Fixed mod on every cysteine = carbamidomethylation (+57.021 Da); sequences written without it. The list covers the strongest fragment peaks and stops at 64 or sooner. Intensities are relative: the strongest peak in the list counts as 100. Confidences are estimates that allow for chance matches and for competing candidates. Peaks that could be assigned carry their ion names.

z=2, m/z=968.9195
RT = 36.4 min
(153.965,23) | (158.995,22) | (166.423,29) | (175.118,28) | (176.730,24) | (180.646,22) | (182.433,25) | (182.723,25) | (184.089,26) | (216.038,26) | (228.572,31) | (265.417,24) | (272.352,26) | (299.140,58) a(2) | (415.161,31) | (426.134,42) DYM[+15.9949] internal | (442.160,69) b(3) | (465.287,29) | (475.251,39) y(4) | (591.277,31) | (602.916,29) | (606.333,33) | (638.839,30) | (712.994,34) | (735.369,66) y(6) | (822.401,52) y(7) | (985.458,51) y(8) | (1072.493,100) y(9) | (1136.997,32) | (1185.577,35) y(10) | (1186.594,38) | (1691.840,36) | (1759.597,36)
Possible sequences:
1. YYDYM[+15.9949]LSYSPYDNVK: confident, 99%
Theoretical neutral mass: 1935.8237 Da; Mass error: +0.4 ppm; Explained intensity: 43%; Backbone bonds with an ion: 7 of 14; Neutral mass: 1935.824 Da; Order taken from the database: Y1-D3, Y4-M5, P10-Y11, D12-K15

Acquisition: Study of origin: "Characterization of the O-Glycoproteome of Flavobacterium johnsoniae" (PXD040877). The biological material was derived from Flavobacterium johnsoniae UW101. Conditions of this sample: strain: UW101; extract: SDS-PAGE gel bands, trypsin digest. Proteins were subjected to digestion with trypsin. Instrument for these spectra: Orbitrap Fusion Lumos.